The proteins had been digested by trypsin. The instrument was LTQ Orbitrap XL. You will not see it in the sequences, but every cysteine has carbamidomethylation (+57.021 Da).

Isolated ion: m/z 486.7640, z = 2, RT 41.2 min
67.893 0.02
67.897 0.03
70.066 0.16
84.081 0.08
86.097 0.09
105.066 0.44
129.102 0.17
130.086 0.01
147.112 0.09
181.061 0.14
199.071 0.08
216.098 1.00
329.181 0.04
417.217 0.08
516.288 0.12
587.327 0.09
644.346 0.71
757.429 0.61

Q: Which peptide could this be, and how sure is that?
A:
  SQLGAVQNR, 99%

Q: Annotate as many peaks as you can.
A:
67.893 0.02 unknown
67.897 0.03 unknown
70.066 0.16 unknown
84.081 0.08 unknown
86.097 0.09 imm(L/I)
105.066 0.44 unknown
129.102 0.17 unknown
130.086 0.01 unknown
147.112 0.09 unknown
181.061 0.14 unknown
199.071 0.08 b2-NH3+
216.098 1.00 b2+
329.181 0.04 b3+
417.217 0.08 y3+
516.288 0.12 y4+
587.327 0.09 y5+
644.346 0.71 y6+
757.429 0.61 y7+

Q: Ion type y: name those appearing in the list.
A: y3, y4, y5, y6 and y7.